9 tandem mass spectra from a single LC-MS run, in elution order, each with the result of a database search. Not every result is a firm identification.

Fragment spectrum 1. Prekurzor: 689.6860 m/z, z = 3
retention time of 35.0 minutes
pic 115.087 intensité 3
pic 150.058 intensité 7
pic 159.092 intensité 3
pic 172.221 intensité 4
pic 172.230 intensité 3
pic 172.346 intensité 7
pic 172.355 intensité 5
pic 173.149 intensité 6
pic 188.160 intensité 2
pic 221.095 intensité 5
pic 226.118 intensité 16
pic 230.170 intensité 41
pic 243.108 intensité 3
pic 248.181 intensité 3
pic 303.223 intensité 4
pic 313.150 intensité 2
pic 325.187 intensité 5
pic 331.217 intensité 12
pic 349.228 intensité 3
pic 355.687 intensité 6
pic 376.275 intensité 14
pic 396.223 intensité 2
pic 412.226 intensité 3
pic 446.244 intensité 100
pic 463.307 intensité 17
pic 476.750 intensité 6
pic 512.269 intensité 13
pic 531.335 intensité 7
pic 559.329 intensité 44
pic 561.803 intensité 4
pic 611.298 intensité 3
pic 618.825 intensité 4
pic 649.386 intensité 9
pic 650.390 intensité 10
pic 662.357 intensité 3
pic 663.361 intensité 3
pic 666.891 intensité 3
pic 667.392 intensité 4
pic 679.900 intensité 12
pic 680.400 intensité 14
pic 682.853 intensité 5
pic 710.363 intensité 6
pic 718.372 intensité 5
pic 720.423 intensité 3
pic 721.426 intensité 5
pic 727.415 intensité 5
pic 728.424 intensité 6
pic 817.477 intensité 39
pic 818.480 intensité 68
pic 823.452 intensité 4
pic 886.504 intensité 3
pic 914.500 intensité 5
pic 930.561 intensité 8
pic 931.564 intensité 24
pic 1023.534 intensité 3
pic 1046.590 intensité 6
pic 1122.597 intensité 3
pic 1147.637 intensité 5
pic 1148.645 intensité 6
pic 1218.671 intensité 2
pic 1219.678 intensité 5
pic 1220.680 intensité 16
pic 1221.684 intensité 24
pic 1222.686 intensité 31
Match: (tmt)-DHEVIEAVNQASPQVAM [fairly confident, 90%]
Protein: IMP cyclohydrolase (DQK91_04830, A0A6P1ZNU9) | Order not shown by the fragments: D1-E3, S12-V15
Fragment ions:
y(1) 150.058
y(2) 221.095
intact tag 230.170
b(4)^2 355.687
b(5)^2 412.226
b(6)^2 476.750
b(7)^2 512.269
b(8)^2 561.803
b(3) 611.298
b(9)^2 618.825
b(10)^2 682.853
b(4) 710.363
b(11)^2 718.372
b(5) 823.452
b(7) 1023.534
b(8) 1122.597

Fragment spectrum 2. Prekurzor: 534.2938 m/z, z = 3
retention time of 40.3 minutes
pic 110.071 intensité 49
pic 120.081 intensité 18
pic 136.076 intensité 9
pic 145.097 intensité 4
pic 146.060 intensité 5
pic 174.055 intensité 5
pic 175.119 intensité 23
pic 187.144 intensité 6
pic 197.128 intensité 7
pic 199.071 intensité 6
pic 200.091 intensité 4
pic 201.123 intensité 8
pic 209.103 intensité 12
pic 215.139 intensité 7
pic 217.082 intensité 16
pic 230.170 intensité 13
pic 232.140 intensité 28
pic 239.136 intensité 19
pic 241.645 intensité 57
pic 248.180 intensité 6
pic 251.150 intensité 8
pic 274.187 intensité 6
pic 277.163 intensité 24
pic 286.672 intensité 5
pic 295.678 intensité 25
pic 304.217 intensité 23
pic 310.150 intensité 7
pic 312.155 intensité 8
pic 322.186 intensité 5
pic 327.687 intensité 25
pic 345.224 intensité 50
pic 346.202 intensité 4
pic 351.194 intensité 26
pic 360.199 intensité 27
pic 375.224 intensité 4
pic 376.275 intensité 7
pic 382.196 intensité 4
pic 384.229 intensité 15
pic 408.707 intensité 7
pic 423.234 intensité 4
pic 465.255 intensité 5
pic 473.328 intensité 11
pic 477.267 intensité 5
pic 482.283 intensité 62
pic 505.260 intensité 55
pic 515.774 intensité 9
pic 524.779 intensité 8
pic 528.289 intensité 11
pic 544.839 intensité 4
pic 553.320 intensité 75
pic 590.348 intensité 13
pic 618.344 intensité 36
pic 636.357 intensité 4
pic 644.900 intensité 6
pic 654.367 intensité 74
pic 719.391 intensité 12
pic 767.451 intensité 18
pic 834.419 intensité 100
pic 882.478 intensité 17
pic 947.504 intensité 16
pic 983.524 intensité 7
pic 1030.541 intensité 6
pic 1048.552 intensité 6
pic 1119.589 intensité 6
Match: (tmt)-GW(diox)ITDLTAHLGR [fairly confident, 90%]
Order not shown by the fragments: G1-W2
Fragment ions:
immonium H 110.071
y(1) 175.119
int. IT-28 187.144
int. IT-18 197.128
int. TD-18 199.071
int. AH 209.103
int. IT 215.139
int. TD 217.082
intact tag 230.170
y(2) 232.140
y(4)^2 241.645
int. HL 251.150
y(5)^2 277.163
int. TAH 310.150
int. AHL 322.186
y(6)^2 327.687
y(3) 345.224
y(7)-18^2 375.224
y(7)^2 384.229
int. LTAH 423.234
y(4)-17 465.255
a(2) 477.267
y(4) 482.283
b(2) 505.260
precursor-18^3 528.289
y(5) 553.320
a(3) 590.348
b(3) 618.344
y(6)-18 636.357
y(6) 654.367
b(4) 719.391
y(7) 767.451
b(5) 834.419
y(8) 882.478
b(6) 947.504
y(9) 983.524
b(7)-18 1030.541
b(7) 1048.552
b(8) 1119.589

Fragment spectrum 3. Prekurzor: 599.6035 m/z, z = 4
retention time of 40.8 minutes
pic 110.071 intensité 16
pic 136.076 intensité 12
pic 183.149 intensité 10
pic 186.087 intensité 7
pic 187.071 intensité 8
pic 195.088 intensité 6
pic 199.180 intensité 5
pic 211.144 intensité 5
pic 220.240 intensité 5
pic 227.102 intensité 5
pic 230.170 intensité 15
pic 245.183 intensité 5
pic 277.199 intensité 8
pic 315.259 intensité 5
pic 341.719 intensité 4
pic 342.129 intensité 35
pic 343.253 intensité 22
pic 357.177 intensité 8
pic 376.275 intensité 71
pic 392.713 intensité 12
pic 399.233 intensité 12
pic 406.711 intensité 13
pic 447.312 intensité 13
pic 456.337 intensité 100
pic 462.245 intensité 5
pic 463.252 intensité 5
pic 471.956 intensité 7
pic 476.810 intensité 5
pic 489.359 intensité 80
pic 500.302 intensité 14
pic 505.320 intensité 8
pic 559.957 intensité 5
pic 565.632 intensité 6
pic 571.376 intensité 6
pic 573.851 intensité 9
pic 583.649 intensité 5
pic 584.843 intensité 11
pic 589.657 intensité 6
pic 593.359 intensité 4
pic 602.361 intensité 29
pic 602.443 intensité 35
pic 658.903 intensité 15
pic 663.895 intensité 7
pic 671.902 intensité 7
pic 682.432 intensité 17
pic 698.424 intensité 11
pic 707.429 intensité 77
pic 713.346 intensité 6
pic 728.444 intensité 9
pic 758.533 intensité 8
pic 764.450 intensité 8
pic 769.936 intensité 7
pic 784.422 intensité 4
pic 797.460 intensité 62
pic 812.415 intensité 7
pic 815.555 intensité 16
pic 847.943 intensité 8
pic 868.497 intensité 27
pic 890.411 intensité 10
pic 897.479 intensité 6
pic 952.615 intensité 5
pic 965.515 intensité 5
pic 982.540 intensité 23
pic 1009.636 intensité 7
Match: (tmt)-ILPEDANPLGHGHGGVILK(tmt) [confident, 99%]
Protein: Acyl-CoA thioesterase (DQK91_03165, A0A6P1ZJ13) | Order not shown by the fragments: P3-E4
Fragment ions:
immonium H 110.071
int. LP-28 183.149
int. AN 186.087
int. DA 187.071
int. GH 195.088
int. LP 211.144
int. PE 227.102
intact tag 230.170
y(2)^2 245.183
a(1) 315.259
int. PED 342.129
b(1) 343.253
y(1) 376.275
b(2) 456.337
int. PLGHG 462.245
y(12)^3 471.956
y(7)^2 476.810
y(2) 489.359
y(8)^2 505.320
b(15)^3 565.632
y(9)^2 573.851
y(10)^2 602.361
y(3) 602.443
y(11)^2 658.903
b(4) 682.432
y(12)^2 707.429
y(5) 758.533
y(13)^2 764.450
b(5) 797.460
y(6) 815.555
b(15)^2 847.943
b(6) 868.497
b(16)^2 897.479
y(7) 952.615
b(7)-17 965.515
b(7) 982.540
y(8) 1009.636

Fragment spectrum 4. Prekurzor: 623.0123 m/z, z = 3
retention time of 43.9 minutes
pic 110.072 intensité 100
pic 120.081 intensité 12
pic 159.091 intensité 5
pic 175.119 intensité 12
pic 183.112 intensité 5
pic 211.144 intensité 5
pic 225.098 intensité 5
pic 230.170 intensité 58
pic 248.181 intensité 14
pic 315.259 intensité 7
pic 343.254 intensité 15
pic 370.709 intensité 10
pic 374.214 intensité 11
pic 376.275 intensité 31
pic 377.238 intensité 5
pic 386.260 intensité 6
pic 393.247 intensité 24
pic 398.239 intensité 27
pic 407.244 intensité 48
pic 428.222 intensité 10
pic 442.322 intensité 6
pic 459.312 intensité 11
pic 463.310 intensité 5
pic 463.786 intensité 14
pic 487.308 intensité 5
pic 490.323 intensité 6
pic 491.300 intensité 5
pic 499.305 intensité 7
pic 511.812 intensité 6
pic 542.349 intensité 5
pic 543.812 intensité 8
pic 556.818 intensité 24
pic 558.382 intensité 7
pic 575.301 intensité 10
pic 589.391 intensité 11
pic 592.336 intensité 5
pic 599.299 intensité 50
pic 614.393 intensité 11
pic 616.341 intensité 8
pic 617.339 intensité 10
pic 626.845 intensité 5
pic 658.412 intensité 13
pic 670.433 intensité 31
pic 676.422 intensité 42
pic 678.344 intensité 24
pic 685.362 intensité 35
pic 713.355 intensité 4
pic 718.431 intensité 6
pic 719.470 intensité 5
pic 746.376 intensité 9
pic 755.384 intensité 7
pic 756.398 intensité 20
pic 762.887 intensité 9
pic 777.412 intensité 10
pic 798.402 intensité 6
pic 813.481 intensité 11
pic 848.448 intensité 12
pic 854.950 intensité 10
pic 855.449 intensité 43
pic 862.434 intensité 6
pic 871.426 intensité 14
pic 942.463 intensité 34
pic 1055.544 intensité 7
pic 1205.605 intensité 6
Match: (tmt)-IVLDVNEDNLDK(tmt) with a sodium ion in place of a proton (+21.982 Da); the site is not settled [fairly confident, 90%]
Fragment ions:
intact tag 230.170
a(1) 315.259
b(1) 343.254
y(1) 376.275
y(5)^2 428.222
b(2) 442.322
y(2) 491.300
y(8)^2 599.299
precursor-17^3 617.339
b(4) 670.433
y(10)^2 713.355
y(4) 718.431
y(11)^2 762.887

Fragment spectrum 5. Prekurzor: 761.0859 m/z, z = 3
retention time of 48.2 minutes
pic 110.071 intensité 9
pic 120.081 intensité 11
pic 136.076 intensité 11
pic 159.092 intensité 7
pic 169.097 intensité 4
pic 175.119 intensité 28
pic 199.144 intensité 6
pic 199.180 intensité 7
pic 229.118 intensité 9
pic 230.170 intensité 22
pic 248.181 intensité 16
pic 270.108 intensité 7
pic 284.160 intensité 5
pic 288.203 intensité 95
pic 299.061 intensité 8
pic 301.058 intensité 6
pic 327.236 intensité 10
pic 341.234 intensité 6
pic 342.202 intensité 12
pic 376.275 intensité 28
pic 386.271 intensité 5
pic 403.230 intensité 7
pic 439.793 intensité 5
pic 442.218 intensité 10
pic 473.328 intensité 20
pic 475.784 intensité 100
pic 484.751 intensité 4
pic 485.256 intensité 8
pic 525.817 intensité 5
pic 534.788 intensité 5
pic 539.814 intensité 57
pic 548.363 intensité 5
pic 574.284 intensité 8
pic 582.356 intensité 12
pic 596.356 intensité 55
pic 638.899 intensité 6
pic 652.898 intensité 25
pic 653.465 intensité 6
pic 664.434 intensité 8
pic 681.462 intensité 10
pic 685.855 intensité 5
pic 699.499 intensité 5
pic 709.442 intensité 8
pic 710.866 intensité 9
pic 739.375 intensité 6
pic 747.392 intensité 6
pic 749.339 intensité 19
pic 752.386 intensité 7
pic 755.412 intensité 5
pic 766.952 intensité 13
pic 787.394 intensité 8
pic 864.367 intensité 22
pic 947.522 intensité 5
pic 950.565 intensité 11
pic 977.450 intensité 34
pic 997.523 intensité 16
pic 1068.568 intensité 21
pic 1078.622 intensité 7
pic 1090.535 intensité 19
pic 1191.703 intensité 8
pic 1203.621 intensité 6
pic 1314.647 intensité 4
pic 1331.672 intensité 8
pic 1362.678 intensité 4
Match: (tmt)-RPVVPGDQLILN(deam)C(cam)WDIR [confident, 99%]
Protein: 3-hydroxyacyl-[acyl-carrier-protein] dehydratase FabZ (fabZ, A0A6P1ZAL8) | Order not shown by the fragments: P2-V4, P5-D7, C13-W14
Fragment ions:
immonium W 159.092
y(1) 175.119
int. VV 199.144
int. LN(deam) 229.118
intact tag 230.170
int. PGD 270.108
y(2) 288.203
b(4)^2 341.234
int. ILN(deam) 342.202
b(1) 386.271
y(3) 403.230
b(7)^2 475.784
b(8)^2 539.814
b(9)^2 596.356
b(10)^2 652.898
a(4) 653.465
b(4)-17 664.434
b(4) 681.462
b(11)^2 709.442
y(5) 749.339
precursor-17^3 755.412
b(12)^2 766.952
y(6) 864.367
b(7) 950.565
y(7) 977.450
b(15)^2 997.523
b(8) 1078.622
y(8) 1090.535
b(9) 1191.703
y(9) 1203.621
y(10)-17 1314.647
y(10) 1331.672

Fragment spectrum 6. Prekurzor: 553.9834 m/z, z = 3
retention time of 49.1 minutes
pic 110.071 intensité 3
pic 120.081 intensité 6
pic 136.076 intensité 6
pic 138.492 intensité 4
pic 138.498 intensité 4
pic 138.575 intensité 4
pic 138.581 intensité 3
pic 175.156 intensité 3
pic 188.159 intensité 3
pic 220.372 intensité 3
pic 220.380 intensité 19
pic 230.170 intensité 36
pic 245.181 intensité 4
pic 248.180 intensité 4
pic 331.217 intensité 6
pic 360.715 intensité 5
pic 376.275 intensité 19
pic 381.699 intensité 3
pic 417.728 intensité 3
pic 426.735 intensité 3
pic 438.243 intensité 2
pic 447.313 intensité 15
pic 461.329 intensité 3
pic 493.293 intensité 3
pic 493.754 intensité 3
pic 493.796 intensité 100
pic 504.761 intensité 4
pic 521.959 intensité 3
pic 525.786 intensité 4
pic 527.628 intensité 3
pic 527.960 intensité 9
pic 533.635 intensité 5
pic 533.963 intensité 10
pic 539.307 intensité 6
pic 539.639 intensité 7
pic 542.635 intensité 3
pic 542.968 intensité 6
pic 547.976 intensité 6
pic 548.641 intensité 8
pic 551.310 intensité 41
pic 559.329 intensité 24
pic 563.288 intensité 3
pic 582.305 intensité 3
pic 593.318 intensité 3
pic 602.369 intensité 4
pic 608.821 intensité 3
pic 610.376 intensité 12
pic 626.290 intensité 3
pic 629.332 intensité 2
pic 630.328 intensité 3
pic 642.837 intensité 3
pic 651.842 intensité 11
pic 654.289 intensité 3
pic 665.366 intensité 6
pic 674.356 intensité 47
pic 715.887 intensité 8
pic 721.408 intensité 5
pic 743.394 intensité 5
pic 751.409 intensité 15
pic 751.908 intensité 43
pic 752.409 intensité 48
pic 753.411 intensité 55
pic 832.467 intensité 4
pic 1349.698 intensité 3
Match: none found

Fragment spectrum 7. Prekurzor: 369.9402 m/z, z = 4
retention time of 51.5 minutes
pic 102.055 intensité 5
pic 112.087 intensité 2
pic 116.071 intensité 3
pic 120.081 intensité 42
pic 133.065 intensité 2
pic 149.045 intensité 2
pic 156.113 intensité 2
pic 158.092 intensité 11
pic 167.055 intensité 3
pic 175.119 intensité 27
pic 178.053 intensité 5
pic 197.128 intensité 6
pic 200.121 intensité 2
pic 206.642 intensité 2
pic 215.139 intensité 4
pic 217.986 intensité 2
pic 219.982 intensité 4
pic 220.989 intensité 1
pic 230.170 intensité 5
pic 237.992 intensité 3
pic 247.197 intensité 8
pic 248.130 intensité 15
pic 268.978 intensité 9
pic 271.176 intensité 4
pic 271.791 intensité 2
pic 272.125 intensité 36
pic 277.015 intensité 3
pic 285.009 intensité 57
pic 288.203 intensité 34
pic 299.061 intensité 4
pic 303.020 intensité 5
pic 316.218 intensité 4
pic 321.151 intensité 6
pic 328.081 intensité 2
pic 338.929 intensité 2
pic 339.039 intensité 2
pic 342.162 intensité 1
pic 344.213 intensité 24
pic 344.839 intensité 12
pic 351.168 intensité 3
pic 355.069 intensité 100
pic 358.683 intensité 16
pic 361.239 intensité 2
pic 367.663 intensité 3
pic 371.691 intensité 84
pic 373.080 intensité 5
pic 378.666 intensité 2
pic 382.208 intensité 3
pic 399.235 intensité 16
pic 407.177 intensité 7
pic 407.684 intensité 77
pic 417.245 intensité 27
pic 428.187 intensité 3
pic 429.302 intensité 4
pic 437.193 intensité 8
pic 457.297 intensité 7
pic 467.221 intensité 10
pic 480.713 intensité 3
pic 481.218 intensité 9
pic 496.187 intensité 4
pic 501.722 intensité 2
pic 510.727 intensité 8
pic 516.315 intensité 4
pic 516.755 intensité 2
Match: (tmt)-NIFGDFVEIR and a calcium ion in place of two protons (+37.947 Da), position not fixed by the fragments [fairly confident, 90%]
Protein: Pyruvate:ferredoxin oxidoreductase (nifJ, A0ABX6NC80)
Fragment ions:
immonium E 102.055
immonium R-17 112.087
immonium F 120.081
y(1)-17 158.092
y(1) 175.119
y(3)-18^2 200.121
intact tag 230.170
y(2)-17 271.176
y(2) 288.203
a(1) 316.218
b(1) 344.213
y(3)-18 399.235
y(3) 417.245
y(7)-18^2 428.187
a(2) 429.302
y(7)^2 437.193
b(2) 457.297
y(8)-18^2 501.722
y(8)^2 510.727
y(4) 516.315

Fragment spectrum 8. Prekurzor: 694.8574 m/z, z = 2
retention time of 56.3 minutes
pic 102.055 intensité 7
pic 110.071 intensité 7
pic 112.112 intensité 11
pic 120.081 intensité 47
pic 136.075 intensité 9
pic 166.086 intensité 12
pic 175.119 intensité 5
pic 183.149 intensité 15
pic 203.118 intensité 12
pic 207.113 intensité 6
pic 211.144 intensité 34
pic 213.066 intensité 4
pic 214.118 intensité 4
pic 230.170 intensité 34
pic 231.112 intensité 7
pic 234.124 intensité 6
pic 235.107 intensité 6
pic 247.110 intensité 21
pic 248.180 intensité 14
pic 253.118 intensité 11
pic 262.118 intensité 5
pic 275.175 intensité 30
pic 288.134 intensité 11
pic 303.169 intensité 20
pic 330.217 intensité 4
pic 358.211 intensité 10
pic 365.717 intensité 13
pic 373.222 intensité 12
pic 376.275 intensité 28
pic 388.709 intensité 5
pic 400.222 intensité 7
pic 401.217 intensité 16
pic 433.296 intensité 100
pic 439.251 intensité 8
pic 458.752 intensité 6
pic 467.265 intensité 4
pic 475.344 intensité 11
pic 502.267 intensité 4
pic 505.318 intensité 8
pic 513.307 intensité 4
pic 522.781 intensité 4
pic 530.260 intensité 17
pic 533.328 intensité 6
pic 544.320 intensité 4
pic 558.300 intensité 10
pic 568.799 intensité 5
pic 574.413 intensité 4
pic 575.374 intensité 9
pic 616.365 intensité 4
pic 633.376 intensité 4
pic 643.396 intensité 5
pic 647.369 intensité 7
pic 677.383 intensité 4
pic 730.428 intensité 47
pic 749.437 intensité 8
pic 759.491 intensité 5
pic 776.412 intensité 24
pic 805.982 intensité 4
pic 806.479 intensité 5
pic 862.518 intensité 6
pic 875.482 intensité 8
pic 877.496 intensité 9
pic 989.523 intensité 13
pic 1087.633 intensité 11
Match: (tmt)-FGVNEVNFSF [fairly confident, 95%]
Protein: Uncharacterized protein (DQK91_10590, A0A6P1ZGX4) | Order not shown by the fragments: F1-V3
Fragment ions:
immonium E 102.055
immonium F 120.081
y(1) 166.086
intact tag 230.170
y(2)-18 235.107
y(2) 253.118
b(3) 533.328
b(4) 647.369
b(5) 776.412
b(6) 875.482
b(7) 989.523

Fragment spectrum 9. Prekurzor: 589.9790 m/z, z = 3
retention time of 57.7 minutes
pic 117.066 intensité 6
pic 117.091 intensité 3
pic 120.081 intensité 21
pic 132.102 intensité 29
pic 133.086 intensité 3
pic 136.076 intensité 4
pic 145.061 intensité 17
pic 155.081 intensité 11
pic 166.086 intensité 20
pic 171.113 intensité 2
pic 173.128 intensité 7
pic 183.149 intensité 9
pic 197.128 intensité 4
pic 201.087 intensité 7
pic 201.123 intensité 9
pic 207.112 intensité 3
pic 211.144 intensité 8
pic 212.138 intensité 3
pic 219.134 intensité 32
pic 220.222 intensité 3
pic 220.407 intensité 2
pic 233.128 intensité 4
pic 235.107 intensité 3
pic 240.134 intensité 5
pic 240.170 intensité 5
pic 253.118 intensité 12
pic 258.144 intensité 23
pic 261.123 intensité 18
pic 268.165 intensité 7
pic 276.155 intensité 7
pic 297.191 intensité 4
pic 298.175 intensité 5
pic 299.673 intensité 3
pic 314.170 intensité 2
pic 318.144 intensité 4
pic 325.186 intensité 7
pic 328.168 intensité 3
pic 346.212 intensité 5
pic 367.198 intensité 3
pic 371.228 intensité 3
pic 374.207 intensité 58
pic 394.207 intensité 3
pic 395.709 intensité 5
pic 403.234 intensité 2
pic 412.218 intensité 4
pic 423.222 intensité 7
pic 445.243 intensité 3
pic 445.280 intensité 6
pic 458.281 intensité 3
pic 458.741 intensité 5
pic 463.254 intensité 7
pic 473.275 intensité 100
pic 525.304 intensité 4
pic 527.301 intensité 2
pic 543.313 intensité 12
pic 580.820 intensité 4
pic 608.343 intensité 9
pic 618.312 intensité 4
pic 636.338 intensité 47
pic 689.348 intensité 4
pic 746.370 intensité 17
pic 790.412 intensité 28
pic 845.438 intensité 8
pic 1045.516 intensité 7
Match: (tmt)-LDC(cam)AGVAELFPLSF [confident, 99%]
Protein: 3-phosphoshikimate 1-carboxyvinyltransferase (E8L03_09665, A0ABX6NGL2) | Order not shown by the fragments: L1-D2, A7-E8, L9-F10, P11-L12
Fragment ions:
immonium F 120.081
y(1) 166.086
y(2)-18 235.107
y(2) 253.118
y(4)-18 445.243
b(2) 458.281
y(4) 463.254
b(3) 618.312
b(4) 689.348
b(5) 746.370
b(6) 845.438
b(8) 1045.516

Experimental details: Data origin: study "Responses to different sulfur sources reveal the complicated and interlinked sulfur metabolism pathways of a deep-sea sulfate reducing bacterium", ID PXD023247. Species of origin: Oceanidesulfovibrio marinus. Recorded for this sample: run type: fraction series; strain: CS1; material: cells. Protease: trypsin. Setup: Q Exactive Plus, HCD.